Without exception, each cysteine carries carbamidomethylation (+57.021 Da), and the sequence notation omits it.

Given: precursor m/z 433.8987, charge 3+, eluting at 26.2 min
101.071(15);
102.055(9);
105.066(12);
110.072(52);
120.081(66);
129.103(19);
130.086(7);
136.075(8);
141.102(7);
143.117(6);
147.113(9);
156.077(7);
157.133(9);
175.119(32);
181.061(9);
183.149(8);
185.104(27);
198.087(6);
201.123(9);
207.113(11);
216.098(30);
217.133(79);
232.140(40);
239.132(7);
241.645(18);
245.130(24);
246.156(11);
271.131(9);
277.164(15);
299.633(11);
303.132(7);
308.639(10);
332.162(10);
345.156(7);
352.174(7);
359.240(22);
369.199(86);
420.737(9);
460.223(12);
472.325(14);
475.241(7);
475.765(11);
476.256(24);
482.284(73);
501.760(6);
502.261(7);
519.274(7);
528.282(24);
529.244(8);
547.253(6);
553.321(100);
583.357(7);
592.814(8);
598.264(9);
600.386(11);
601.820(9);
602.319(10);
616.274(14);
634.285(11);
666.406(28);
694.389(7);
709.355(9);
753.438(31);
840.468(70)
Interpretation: PFSQSSLALHGR
Est. probability: 99%
Mods: none; Chemical formula: C57H90N18O17; Calculated mass: 1298.6731 Da; Matched intensity: 78%; Precursor neutral mass: 1298.674 Da
Fragment annotation:
* 101.071 = Imm-Q
* 110.072 = Imm-H
* 120.081 = Imm-F
* 175.119 = y1
* 185.104 = y3++
* 198.087 = int(SQ-H2O)
* 201.123 = int(SL)
* 216.098 = int(SQ)
* 217.133 = a2
* 232.140 = y2
* 241.645 = y4++
* 245.130 = b2
* 277.164 = y5++
* 303.132 = int(SQS)
* 332.162 = b3
* 352.174 = y3-NH3
* 369.199 = y3
* 420.737 = y8++
* 460.223 = b4
* 475.765 = y9-H2O++
* 476.256 = y9-NH3++
* 482.284 = y4
* 519.274 = y10-H2O++
* 528.282 = y10++
* 529.244 = b5-H2O
* 547.253 = b5
* 553.321 = y5
* 592.814 = y11-H2O++
* 601.820 = y11++
* 602.319 = y11++ iso1
* 616.274 = b6-H2O
* 634.285 = b6
* 666.406 = y6
* 753.438 = y7
* 840.468 = y8

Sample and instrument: The sample: run type: standard; material: synthetic tryptic peptide pool. Which instrument and fragmentation? Orbitrap Fusion ETD and HCD. No biological sample was used; the peptides were synthesised.